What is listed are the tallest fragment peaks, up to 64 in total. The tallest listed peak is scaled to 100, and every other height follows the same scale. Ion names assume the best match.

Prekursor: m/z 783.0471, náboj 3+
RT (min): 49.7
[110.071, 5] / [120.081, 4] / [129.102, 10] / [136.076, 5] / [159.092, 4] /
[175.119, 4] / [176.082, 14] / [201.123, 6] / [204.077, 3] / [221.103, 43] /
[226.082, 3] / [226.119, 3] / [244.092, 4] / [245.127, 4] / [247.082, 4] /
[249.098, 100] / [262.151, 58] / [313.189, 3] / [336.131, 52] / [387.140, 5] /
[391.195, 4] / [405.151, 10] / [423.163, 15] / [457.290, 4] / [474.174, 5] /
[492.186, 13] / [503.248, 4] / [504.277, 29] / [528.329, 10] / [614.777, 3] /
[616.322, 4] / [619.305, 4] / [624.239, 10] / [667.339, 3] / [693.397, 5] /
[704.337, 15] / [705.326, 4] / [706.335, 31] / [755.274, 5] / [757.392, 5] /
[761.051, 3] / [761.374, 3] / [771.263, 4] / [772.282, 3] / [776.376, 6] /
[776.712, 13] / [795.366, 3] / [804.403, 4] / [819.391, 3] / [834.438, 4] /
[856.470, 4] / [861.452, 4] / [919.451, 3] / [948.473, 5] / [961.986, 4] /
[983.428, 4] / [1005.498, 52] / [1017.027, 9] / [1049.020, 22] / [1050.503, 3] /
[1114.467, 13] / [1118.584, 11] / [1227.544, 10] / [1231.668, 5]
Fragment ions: 110.07 [imm(H)], 175.12 [y1], 245.13 [y2-NH3], 249.10 [b2-H2O], 262.15 [y2], 336.13 [b3-H2O], 391.20 [y3], 423.16 [b4-H2O], 503.25 [y9^2], 504.28 [y4], 619.31 [y5], 624.24 [b6-H2O], 706.34 [y6], 755.27 [b7-H2O], 834.44 [y7], 948.47 [y8], 1005.50 [y9], 1118.58 [y10], 1231.67 [y11]
Top candidate: Q[Deamidated]HSSSNMVIMLIGNKSDLESR [70%]; or QHSSSN[Deamidated]MVIMLIGNKSDLESR [25%]
These differ only in where the modification sits.
From protein: Ras-related protein Rab-2B (RAB2B, Q8WUD1) | Position in protein: 106-126 | Organism: Homo sapiens | Measured neutral mass: 2346.119 Da

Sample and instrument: Species: Homo sapiens. Protease: trypsin. Fragmentation used: HCD.